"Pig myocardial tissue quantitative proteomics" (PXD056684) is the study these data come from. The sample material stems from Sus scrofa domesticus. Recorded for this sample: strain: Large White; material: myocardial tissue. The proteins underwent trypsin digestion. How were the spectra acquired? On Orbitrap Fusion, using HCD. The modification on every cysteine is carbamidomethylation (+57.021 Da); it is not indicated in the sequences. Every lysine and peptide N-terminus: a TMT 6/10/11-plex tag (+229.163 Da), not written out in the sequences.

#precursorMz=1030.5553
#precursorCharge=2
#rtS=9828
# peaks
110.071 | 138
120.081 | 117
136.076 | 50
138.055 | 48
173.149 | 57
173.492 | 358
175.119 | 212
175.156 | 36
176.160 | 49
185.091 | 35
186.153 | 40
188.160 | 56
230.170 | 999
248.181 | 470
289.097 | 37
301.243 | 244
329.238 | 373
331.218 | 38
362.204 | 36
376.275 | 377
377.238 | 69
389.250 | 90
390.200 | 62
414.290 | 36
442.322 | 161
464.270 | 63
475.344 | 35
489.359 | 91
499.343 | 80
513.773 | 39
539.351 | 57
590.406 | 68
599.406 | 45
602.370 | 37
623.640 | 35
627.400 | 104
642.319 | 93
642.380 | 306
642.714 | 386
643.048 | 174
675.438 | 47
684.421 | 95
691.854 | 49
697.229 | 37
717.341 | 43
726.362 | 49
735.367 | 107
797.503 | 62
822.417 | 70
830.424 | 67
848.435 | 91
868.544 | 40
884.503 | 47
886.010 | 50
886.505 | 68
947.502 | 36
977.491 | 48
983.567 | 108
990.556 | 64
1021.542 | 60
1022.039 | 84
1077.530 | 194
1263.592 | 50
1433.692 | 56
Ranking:
1) VLGQGLADSACQLETLR (0.99)
Mods: only the fixed ones; Calculated monoisotopic mass: 2059.0935 Da; Bonds covered: 10 of 16; Neutral mass: 2059.096 Da
Explained peaks: 175.12 (y1), 389.25 (y3), 1077.53 (y9), 1263.59 (y11), 1433.69 (y13), 329.24 (b1), 442.32 (b2), 499.34 (b3), 627.40 (b4), 684.42 (b5), 797.50 (b6), 868.54 (b7), 983.57 (b8), 301.24 (a1), 599.41 (a4), 1021.54 (prec-H2O²⁺), 1022.04 (prec-NH3²⁺), 230.17 (cleaved tag)